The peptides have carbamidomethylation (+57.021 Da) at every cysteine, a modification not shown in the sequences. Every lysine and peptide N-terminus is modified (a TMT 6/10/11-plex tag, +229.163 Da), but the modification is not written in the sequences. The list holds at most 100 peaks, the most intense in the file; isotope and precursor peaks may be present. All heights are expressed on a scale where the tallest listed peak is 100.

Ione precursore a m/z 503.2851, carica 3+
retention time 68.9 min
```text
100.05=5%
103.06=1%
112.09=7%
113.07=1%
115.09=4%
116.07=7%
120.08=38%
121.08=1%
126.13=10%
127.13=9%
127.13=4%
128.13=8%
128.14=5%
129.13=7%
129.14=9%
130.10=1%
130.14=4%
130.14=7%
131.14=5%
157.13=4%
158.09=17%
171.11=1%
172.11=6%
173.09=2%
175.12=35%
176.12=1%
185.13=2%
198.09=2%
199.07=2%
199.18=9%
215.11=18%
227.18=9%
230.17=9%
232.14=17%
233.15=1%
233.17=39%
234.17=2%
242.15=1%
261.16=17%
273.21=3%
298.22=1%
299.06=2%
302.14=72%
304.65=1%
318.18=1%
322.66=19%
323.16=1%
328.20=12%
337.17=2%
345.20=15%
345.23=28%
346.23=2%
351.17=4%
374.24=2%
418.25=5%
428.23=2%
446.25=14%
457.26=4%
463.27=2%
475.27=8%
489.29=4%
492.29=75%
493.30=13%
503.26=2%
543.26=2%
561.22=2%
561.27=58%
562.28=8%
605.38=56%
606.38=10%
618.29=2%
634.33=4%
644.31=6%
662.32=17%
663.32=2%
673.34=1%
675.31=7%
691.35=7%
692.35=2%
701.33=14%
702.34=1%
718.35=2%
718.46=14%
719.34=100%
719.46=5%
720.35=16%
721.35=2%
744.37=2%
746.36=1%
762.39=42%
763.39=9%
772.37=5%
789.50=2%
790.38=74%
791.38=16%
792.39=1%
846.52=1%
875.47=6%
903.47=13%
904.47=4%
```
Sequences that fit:
- DTDTGALLFIGR, 0.99
Modifications: only the fixed ones
Precursor error: +5.9 ppm
Explained intensity: 86%
Cleavages seen: 11 of 11
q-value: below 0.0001
Measured neutral mass: 1506.833 Da
Order taken from the database: none
Labelled peaks:
- y1+, 175.12
- y2+, 232.14
- y3+, 345.23
- y4+, 492.29
- y5+, 605.38
- y6+, 718.46
- y7+, 789.50
- y8+, 846.52
- b1+, 345.20
- b2+, 446.25
- b3+, 561.27
- b4+, 662.32
- b5+, 719.34
- b6+, 790.38
- b7+, 903.47
- y1-NH3+, 158.09
- y2-NH3+, 215.11
- y3-NH3+, 328.20
- y4-NH3+, 475.27
- b2-H2O+, 428.23
- b3-H2O+, 543.26
- b4-H2O+, 644.31
- b5-H2O+, 701.33
- b6-H2O+, 772.37
- a2+, 418.25
- a4+, 634.33
- a5+, 691.35
- a6+, 762.39
- a7+, 875.47
- int(AL-CO), 157.13
- int(IG), 171.11
- int(AL), 185.13
- int(LL-CO), 199.18
- int(LL), 227.18
- int(LF-CO), 233.17
- int(GAL), 242.15
- int(LF), 261.16
- int(ALL), 298.22
- int(FIG), 318.18
- int(LLF), 374.24
- imm(R-NH3), 112.09
- imm(F), 120.08
- tag ion, 230.17
- tag reporter, 126.13
- tag reporter, 127.13
- tag reporter, 127.13
- tag reporter, 128.13
- tag reporter, 128.14
- tag reporter, 129.13
- tag reporter, 129.14
- tag reporter, 130.14
- tag reporter, 130.14
- tag reporter, 131.14
- imm(F) isotope, 121.08
- y1+ isotope, 176.12
- y2+ isotope, 233.15
- int(LF-CO) isotope, 234.17
- y3+ isotope, 346.23
- y4+ isotope, 493.30
- b3+ isotope, 562.28
- y5+ isotope, 606.38
- b4+ isotope, 663.32
- a5+ isotope, 692.35
- b5-H2O+ isotope, 702.34
- y6+ isotope, 719.46
- b5+ isotope, 720.35
- b5+ 2nd isotope, 721.35
- a6+ isotope, 763.39
- b6+ isotope, 791.38
- b6+ 2nd isotope, 792.39
- b7+ isotope, 904.47

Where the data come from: Source species: Mus musculus. Proteomics of mouse muscle with chronic mTORC1 stimulation through muscle-specific Tsc1 deletion, with or without PKB/Akt stimulation, compared with controls. The study tests how mTORC1 drives ubiquitin-proteasome system stimulation and muscle atrophy. Conditions of this sample: material: skeletal muscle. The protein sample was treated with trypsin for digestion. Source instrument: Q Exactive HF.